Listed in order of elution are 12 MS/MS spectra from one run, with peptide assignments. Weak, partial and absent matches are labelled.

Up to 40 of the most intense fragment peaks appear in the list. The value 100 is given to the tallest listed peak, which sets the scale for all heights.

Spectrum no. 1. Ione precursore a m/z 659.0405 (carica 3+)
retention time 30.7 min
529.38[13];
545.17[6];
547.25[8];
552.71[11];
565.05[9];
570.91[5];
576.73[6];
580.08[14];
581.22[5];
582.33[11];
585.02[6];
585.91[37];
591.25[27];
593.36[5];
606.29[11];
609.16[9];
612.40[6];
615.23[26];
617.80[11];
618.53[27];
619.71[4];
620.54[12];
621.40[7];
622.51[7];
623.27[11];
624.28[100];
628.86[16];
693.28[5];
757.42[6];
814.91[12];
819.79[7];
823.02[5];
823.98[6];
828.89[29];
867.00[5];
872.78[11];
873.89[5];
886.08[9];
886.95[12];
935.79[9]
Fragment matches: y6+ (591.25) | y11++ (617.80) | b9++ (565.05) | b10++ +K (628.86) | b14++ (828.89) | b15++ +D (886.08) | b16++ +V (935.79) | b16+++ (624.28) | y10++ or b14+++ (552.71)
Assignment: DKLKKEEKEKKTAVDVS, 99%
Modifications: none
Protein: Probable peptidyl-prolyl cis-trans isomerase C27F1.06c (SPAC27F1.06c, Q10175)
Species: Schizosaccharomyces pombe
Neutral mass: 1974.100 Da
Stretches of unproven order: D1-E6, E7-E9, T12-V14

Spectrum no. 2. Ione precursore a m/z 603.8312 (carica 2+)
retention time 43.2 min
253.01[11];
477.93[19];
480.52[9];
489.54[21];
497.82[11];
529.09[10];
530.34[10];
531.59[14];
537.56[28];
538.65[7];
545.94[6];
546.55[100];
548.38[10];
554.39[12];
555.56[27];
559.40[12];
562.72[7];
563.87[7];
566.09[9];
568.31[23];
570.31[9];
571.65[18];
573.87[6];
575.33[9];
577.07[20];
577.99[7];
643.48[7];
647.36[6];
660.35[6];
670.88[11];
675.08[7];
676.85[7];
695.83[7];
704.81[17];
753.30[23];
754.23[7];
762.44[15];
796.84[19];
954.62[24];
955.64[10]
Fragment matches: nothing assigned
Assignment: no reliable match
Neutral mass: 1205.648 Da

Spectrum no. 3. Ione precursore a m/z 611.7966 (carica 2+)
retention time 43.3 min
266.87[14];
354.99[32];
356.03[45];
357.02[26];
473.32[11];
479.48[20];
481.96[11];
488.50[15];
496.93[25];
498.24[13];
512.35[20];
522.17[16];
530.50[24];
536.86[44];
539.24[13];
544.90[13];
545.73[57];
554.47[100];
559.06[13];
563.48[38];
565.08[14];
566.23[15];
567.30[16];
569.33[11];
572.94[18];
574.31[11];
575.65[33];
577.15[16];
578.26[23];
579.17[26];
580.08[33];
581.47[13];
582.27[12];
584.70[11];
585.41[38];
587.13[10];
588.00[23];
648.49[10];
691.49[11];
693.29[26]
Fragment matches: nothing assigned
Assignment: no reliable match
Neutral mass: 1221.579 Da

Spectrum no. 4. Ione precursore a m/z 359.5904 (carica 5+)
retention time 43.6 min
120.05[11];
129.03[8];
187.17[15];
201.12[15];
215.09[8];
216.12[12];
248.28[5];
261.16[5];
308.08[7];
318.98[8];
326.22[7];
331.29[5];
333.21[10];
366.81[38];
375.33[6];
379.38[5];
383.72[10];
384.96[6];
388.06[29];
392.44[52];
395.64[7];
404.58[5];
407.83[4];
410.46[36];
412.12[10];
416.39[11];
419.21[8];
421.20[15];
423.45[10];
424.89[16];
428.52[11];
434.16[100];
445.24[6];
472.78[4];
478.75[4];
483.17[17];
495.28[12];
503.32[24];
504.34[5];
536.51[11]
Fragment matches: y2+ +KN (261.16) | y4+ +FS (495.28) | b9+++ (366.81) | b10+++ +M (410.46) | b11+++ +A (434.16) | b12+++ +F (483.17) | a2+ (201.12) | imm. F (120.05)
Assignment: DLFKSRGRHMAFSKN, 85%
Modifications: none
Protein: Putative alpha,alpha-trehalose-phosphate synthase [UDP-forming] 106 kDa subunit (SPAC2E11.16c, O14081)
Species: Schizosaccharomyces pombe
Neutral mass: 1792.916 Da
Stretches of unproven order: D1-H9, K14-N15

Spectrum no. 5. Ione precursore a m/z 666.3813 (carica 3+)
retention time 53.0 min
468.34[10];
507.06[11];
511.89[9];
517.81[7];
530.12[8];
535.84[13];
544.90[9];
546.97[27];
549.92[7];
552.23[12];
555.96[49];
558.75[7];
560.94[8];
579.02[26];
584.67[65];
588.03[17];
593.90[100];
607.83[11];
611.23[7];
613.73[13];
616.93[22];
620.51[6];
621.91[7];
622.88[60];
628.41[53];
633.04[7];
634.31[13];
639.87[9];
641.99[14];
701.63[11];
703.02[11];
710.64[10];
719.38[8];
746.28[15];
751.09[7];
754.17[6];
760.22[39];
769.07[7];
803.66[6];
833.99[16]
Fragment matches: y16+++ (628.41) | b11++ (641.99) | b12++ +H (710.64) | b13++ +V (760.22) | b14+++ +F (555.96) | b15+++ +L (593.90) | b16+++ +S (622.88)
Assignment: DRATPVKRETKHVFLSL, 90%
Modifications: none
Protein: Probable methionine--tRNA ligase, cytoplasmic (rar1, Q9UUF2)
Species: Schizosaccharomyces pombe
Neutral mass: 1996.122 Da
Stretches of unproven order: R2-K11

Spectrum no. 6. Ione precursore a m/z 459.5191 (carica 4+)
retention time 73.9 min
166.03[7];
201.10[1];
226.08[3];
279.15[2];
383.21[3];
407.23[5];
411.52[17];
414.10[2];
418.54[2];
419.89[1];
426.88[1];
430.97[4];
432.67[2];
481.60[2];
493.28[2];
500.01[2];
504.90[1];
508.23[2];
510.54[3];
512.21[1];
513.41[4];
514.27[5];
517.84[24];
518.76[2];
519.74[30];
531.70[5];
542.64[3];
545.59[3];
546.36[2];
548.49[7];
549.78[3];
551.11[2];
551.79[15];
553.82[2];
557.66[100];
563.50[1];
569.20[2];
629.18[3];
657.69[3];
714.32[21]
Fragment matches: y1+ +F (166.03) | b4+ (414.10) | b14+++ (557.66) | b2-H2O+ (226.08) | y8++ or b13+++ (519.74) | b14-NH3+++ or b14-H2O+++ (551.79)
Assignment: DKGILRNEKKNFLLF, 95%
Modifications: none
Protein: Vacuolar protein sorting-associated protein 74 (vps74, O14205)
Species: Schizosaccharomyces pombe
Neutral mass: 1834.047 Da
Stretches of unproven order: D1-I4, L5-L14

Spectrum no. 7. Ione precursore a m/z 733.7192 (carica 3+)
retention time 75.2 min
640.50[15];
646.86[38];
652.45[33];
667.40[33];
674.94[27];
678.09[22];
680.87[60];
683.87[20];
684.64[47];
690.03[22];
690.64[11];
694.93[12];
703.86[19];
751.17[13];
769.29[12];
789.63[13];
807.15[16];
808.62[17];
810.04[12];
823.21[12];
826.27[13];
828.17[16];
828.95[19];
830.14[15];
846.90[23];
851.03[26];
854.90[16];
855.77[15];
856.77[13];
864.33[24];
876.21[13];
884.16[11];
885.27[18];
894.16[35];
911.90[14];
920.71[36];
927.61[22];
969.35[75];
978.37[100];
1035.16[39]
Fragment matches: nothing assigned
Assignment: no peptide assigned
Neutral mass: 2198.136 Da

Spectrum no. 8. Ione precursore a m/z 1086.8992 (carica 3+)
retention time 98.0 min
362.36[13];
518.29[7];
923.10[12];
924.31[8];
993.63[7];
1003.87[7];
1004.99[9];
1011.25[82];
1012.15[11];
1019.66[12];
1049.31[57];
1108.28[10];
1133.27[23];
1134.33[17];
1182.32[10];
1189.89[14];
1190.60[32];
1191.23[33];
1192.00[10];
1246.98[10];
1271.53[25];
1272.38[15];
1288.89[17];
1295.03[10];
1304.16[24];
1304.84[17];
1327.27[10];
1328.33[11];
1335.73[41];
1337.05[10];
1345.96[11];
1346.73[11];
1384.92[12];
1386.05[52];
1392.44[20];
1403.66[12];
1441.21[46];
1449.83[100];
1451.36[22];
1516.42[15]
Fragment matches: y3+ +PFV (362.36) | y8+ (993.63) | y15++ (1003.87) | y21++ (1345.96) | y22++ +D (1403.66) | y24+++ +PK (1011.25) | b13+++ (518.29) | b19++ (1190.60) | b21++ +PE (1304.16)
Assignment: DLPKDDAKLKEWIIEREWNPEYKPFV, 90%
Modifications: none
Protein: NAD-dependent malic enzyme (mae2, P40375)
Species: Schizosaccharomyces pombe
Neutral mass: 3257.676 Da
Stretches of unproven order: D1-L2, P3-K4, D6-E11, W12-I13, I14-W18, P20-E21, Y22-K23, P24-V26

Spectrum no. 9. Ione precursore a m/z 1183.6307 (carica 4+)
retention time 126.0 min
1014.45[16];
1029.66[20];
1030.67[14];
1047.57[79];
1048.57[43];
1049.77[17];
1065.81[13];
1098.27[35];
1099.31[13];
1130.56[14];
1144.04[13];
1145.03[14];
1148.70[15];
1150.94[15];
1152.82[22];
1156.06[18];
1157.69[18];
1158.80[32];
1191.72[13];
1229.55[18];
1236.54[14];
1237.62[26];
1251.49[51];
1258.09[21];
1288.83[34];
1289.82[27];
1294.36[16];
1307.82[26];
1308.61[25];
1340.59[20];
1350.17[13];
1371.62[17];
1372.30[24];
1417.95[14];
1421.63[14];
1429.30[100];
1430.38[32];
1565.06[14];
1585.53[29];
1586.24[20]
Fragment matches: y10+ (1288.83) | b20++ (1144.04) | b22++ +TI (1251.49) | b23++ +I (1307.82) | b24++ +Q (1371.62) | b27+++ +NPS (1014.45) | y9-H2O+ (1157.69) | y10+ isotope (1289.82)
Assignment: DIDMSKRAGELTTEELERIVTIIQNPSQFKIPSWFLNRQK, 60%
Neutral mass: 4730.494 Da

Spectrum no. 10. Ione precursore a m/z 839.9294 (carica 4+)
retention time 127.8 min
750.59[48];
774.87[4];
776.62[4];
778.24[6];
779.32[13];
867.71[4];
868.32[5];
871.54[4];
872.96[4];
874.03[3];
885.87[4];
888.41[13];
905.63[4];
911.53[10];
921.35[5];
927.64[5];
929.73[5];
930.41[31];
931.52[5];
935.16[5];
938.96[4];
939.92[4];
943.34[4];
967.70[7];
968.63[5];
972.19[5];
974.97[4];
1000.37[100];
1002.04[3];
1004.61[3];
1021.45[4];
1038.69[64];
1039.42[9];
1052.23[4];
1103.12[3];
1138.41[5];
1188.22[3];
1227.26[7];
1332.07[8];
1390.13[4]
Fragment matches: y18++ (1052.23) | y28+++ (1038.69)
Assignment: DEDPLGENLVATSEPLKEAQKC(+57.02)LEKLLPYG, 85%
Modifications: carbamidomethylation on C22
Protein: N-terminal acetyltransferase A complex subunit nat1 (nat1, O74985)
Species: Schizosaccharomyces pombe
Neutral mass: 3355.688 Da
Stretches of unproven order: D1-E2, D3-T12, S13-G30

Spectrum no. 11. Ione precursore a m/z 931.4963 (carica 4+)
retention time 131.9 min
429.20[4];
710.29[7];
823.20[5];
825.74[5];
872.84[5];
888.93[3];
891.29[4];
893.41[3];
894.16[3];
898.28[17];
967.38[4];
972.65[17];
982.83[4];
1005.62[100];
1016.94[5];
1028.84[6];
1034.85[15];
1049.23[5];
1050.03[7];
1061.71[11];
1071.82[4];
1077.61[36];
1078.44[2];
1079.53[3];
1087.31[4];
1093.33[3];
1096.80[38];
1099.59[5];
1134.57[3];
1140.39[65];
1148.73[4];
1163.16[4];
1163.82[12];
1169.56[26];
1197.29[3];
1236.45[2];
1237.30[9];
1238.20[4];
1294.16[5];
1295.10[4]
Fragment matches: y7+ (710.29) | y29+++ (1061.71) | b4+ (429.20) | b23++ (1294.16) | b27+++ (1005.62) | b31+++ (1140.39) | b26+++ or b17++ (972.65) | b29+++ or b10-H2O+ (1077.61)
Assignment: DEALLPDLNNAREISRHIVFAVLKQAVSEGMSTV, 90%
Modifications: none
Protein: NAD-dependent malic enzyme (mae2, P40375)
Species: Schizosaccharomyces pombe
Neutral mass: 3721.956 Da
Stretches of unproven order: D1-L4, P6-L23, K24-V27, S28-M31, S32-V34

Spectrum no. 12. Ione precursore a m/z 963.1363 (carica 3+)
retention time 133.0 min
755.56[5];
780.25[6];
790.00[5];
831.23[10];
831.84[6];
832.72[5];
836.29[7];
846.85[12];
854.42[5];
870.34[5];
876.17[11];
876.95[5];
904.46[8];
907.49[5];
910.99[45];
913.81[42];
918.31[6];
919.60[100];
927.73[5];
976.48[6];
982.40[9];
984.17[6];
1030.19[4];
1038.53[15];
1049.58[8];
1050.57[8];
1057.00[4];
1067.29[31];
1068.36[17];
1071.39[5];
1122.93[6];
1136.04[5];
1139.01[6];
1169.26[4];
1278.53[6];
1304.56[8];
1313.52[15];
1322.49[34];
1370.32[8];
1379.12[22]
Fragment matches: y17++ (976.48) | b18++ (982.40) | b19++ +L (1038.53) | b23++ (1278.53) | b24++ +S (1322.49) | b25++ +I (1379.12) | y8-H2O+ (907.49) | b9-H2O+ (918.31) | y16++ or b16++ (910.99) | b10-NH3+ or y10-NH3+ (1050.57) | b10+ or y10+ (1067.29) | b24-H2O++ or b24-NH3++ (1313.52)
Assignment: DINTGSGQYMPIDQWNAALTELHSIL, 60%
Neutral mass: 2886.387 Da

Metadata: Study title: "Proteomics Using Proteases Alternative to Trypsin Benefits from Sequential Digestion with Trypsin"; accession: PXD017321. The sample originates from Schizosaccharomyces pombe OY26. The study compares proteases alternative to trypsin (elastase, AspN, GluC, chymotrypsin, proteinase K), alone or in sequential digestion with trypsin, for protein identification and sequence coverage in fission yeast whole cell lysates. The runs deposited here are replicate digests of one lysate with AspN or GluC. Experimental condition: strain: oy26; material: whole cell lysate; extract: in-gel digest with AspN. The digest was prepared with Asp-N. Acquisition details: instrument LTQ Orbitrap Elite, fragmentation CID. The fragment scans are low resolution (about ±0.5 m/z).